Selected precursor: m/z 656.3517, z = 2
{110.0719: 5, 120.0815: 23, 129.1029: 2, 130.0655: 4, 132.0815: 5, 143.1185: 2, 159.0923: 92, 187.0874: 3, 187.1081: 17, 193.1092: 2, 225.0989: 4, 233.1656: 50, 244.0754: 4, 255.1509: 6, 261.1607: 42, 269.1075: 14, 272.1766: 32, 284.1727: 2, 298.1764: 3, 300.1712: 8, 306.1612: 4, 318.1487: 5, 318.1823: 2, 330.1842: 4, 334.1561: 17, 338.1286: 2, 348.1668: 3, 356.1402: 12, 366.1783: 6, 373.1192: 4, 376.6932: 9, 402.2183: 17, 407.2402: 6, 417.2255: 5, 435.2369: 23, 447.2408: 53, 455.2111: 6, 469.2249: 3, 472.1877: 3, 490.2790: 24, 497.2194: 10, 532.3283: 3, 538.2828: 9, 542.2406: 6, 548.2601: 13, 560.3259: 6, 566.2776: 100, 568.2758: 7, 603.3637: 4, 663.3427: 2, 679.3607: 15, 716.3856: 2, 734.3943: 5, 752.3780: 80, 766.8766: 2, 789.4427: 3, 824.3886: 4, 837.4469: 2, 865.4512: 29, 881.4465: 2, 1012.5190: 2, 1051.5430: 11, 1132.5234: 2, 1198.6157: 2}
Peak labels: PLSHM internal (566.2776), imm. W (159.0923), y7 (752.3780), b3 (447.2408), a2 (233.1656), b2 (261.1607), WI-28 internal (272.1766), PLSH internal (435.2369), imm. F (120.0815), y2 (187.1081), FW internal (334.1561), HM internal (269.1075), SHM internal (356.1402), y9 (1051.5430), y7(2+) (376.6932), WI internal (300.1712), y5 (542.2406), y4 (455.2111), b4 (560.3259), y3 (318.1487), imm. H (110.0719), SH internal (225.0989), FW-28 internal (306.1612), a4 (532.3283), LSHM internal (469.2249), PLS internal (298.1764), y10 (1198.6157), SHM-18 internal (338.1286)
Best candidate: IFWIPLSHMPA (confidence 0.99)
Chemical formula: C65H94N14O13S | Protein: Dehydrogenase/reductase SDR family member 9 (DHRS9, Q9BPW9) | Residues: 289-299 | Residues whose order the peaks leave open: P5-L6, P10-A11

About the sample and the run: Species: Homo sapiens. Peptide fragmentation: HCD.